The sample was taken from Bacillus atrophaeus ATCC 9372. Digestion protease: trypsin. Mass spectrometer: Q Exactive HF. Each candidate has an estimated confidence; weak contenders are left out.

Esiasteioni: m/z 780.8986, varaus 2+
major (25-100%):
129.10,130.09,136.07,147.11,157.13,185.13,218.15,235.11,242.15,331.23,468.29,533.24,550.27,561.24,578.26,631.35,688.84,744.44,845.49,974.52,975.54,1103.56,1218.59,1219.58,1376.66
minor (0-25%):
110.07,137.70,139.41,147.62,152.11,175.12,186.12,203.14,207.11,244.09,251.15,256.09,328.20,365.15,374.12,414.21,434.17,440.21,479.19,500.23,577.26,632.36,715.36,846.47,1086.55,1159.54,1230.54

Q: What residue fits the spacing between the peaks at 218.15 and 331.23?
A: The spacing of 113.08 matches leucine or isoleucine (L/I), whose residue mass is 113.08.

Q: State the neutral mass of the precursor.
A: In daltons, 1559.783, from (m/z − 1.00728) × 2.

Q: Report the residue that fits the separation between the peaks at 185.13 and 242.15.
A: The separation is 57.02, consistent with glycine (G) at residue mass 57.02.

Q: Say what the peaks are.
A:
147.11,y1 +K
218.15,y2 +A
331.23,y3 +L
468.29,y4 +H
631.35,y5 +Y
744.44,y6 +I
845.49,y7 +T
1103.56,y9 +EE
1218.59,y10 +D
1376.66,y12 +GT
688.84,y12++
185.13,b2 +LA
242.15,b3 +G
129.10,y1-H2O
130.09,y1-NH3
440.21,b5-H2O
157.13,a2
251.15,HL internal
374.12,DEE internal
110.07,Imm-H
136.07,Imm-Y

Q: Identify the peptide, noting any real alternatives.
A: LAGTDEETIYHLAK
Est. probability: 0.99

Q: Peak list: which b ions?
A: b2 and b3.